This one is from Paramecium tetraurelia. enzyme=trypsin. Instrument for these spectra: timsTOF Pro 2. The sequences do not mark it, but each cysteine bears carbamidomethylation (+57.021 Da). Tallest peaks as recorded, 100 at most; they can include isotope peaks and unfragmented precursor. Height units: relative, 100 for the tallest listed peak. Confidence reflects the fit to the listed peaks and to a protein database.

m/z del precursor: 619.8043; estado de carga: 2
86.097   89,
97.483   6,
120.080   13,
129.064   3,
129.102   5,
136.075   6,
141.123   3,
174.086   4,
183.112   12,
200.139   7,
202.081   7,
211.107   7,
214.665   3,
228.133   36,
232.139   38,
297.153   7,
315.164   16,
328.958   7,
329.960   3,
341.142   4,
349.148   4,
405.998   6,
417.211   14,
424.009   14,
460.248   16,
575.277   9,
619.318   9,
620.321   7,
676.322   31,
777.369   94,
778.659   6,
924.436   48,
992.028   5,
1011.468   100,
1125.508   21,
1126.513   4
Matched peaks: 232.139: y2; 460.248: y4; 575.277: y5; 676.322: y6; 777.369: y7; 924.436: y8; 1011.468: y9; 1125.508: y10; 228.133: b2; 315.164: b3; 211.107: b2-NH3; 297.153: b3-H2O; 200.139: a2; 174.086: int NS-CO; 202.081: int NS; 349.148: int NSF; 86.097: L/I immonium; 120.080: F immonium; 1126.513: y10 M+1
Peptide matches:
- INSFTTDIDGR, probability 0.99
Formula: C52H83N15O20
Monoisotopic mass: 1237.5939 Da
Precursor mass error: +0.1 ppm
Bond coverage: 8 of 10
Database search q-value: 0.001
Protein match: DNA/RNA-binding protein Alba-like domain-containing protein (GSPATT00011563001, A0CYU5)
Organism: Paramecium tetraurelia
Observed mass: 1237.594 Da
Stretches of unproven order: I8-D9, G10-R11